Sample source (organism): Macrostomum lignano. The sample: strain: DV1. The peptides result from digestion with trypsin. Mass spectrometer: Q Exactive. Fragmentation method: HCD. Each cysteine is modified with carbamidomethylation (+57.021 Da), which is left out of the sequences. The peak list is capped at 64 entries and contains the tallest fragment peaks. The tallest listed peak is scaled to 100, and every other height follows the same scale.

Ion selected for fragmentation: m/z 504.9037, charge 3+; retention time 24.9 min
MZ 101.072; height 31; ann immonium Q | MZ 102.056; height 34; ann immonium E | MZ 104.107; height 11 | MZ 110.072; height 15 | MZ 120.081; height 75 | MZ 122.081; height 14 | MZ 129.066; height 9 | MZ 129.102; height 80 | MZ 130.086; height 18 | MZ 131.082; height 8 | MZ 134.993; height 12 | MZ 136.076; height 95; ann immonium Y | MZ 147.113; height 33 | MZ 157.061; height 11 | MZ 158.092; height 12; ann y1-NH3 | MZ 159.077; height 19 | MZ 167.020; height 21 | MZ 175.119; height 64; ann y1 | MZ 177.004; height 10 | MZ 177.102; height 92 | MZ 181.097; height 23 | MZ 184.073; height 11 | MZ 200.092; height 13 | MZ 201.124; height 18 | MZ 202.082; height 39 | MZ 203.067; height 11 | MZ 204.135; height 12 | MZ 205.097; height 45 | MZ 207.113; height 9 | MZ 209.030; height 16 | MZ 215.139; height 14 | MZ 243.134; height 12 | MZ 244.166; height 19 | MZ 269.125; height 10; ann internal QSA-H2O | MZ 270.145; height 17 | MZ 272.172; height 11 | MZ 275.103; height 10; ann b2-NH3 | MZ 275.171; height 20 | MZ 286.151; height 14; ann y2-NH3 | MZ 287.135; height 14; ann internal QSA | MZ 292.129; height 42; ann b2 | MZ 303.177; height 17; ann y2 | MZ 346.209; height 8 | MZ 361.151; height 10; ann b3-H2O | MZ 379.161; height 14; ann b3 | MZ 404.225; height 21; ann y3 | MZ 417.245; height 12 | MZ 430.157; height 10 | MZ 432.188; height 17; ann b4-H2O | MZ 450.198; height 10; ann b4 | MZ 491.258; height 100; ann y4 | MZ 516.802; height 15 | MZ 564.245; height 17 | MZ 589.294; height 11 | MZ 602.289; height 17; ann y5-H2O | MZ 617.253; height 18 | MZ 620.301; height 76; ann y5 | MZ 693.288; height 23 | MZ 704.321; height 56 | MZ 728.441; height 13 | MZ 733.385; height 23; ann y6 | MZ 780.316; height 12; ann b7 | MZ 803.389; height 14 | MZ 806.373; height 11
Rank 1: YQSAQSDLESTQR 0.99
Modifications: none
Molecular formula: C61H97N19O26
Precursor mass error: +2.7 ppm
Bond coverage: 9 of 12
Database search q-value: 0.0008
Observed mass: 1511.689 Da
Residues the ladder does not order: Y1-Q2, Q5-D7